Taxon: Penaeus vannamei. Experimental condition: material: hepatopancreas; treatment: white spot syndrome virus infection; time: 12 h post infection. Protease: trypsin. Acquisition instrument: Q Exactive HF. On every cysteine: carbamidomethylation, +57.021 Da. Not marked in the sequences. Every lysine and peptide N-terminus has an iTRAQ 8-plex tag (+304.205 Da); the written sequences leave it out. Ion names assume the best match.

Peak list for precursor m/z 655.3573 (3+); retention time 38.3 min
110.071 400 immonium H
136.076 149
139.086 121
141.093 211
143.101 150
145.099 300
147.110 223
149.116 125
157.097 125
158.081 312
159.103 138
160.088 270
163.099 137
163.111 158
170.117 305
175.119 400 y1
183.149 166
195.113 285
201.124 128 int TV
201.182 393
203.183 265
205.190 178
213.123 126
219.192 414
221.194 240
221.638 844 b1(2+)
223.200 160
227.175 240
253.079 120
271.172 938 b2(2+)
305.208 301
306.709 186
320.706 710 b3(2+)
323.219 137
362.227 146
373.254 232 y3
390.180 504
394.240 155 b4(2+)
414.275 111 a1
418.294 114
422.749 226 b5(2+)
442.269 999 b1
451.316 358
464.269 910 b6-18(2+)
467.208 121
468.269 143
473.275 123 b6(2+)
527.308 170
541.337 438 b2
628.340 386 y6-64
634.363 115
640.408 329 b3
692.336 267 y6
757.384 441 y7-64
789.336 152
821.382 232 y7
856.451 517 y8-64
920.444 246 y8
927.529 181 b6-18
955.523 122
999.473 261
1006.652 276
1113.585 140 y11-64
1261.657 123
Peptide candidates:
* HVVFGTVVEGM[Oxidation]DVVR [99%]
PTMs: oxidation on M11
Chemical formula: C80[13C]7H142N23[15N]O25S
Precursor error: -0.2 ppm
Share of listed intensity explained: 52%
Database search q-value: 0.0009
Order not shown by the fragments: G10-D12